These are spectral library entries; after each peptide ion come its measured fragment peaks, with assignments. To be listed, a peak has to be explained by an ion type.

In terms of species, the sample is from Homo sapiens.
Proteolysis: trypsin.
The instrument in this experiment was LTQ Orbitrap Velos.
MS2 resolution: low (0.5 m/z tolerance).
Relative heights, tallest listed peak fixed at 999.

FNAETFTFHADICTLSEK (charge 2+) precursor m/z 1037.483
    1116.49 : 999 (y10)
    1263.57 : 583 (y11)
    1117.51 : 573 (y10+i)
    1364.61 : 563 (y12)
    979.44 : 554 (y9)
    1365.64 : 478 (y12+i)
    793.40 : 424 (y7)
    1264.57 : 414 (y11+i)
    807.06 : 388 (y14(2+))
    1511.70 : 352 (y13)
    908.42 : 316 (y8)
    1095.48 : 314 (b9)
    980.49 : 308 (y9+i)
    1512.68 : 306 (y13+i)
    1166.48 : 280 (b10)
    906.89 : 263 (y16(2+))
    1394.61 : 248 (b12)
    680.30 : 245 (y6)
    1281.55 : 223 (b11)
    1028.60 : 221 (precursor-18(2+))
    1612.76 : 200 (y14)
    1613.75 : 195 (y14+i)
    1711.90 : 189 (b15)
    909.38 : 181 (y8+i)
    1712.83 : 181 (b15+i)
    1096.43 : 167 (b9+i)
    1282.55 : 163 (b11+i)
    776.35 : 150 (y7-17)
    1395.66 : 140 (b12+i)
    871.89 : 139 (y15(2+))
    898.12 : 136 (y16-18(2+))
    941.33 : 135 (b8-17)
    363.09 : 127 (y3)
    1167.48 : 126 (b10+i)
    940.39 : 116 (b8-18)
    775.29 : 101 (y7-18)
    1497.64 : 97 (b13)
    756.29 : 96 (y13(2+))
    693.23 : 96 (b6-17)
    1693.74 : 92 (b15-18)
    577.27 : 81 (y5)
    1498.73 : 75 (b13+i)
    963.78 : 74 (y17(2+))
Est. probability: 0.99

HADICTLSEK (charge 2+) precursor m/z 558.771
    549.94 : 999 (precursor-18(2+))
    908.42 : 963 (y8)
    979.45 : 384 (y9)
    909.42 : 335 (y8+i)
    208.99 : 260 (b2)
    793.39 : 225 (y7)
    680.28 : 185 (y6)
    980.41 : 163 (y9+i)
    437.16 : 110 (b4)
    970.39 : 104 (b9)
    324.06 : 98 (b3)
    363.15 : 79 (y3)
    754.35 : 77 (b7)
    794.44 : 75 (y7+i)
    306.13 : 69 (b3-18)
    841.32 : 60 (b8)
    540.13 : 56 (b5)
    971.34 : 50 (b9+i)
    952.41 : 47 (b9-18)
    181.00 : 46 (a2)
    681.30 : 40 (y6+i)
    577.29 : 39 (y5)
    755.33 : 34 (b7+i)
    891.37 : 31 (y8-17)
    641.23 : 29 (b6)
    823.34 : 29 (b8-18)
    409.16 : 28 (a4)
    953.33 : 26 (b9-18+i)
    476.28 : 26 (y4)
    276.11 : 26 (y2)
    438.14 : 24 (b4+i)
    736.30 : 22 (b7-18)
    842.35 : 17 (b8+i)
    824.34 : 13 (b8-18+i)
    737.30 : 13 (b7-18+i)
Est. probability: 0.99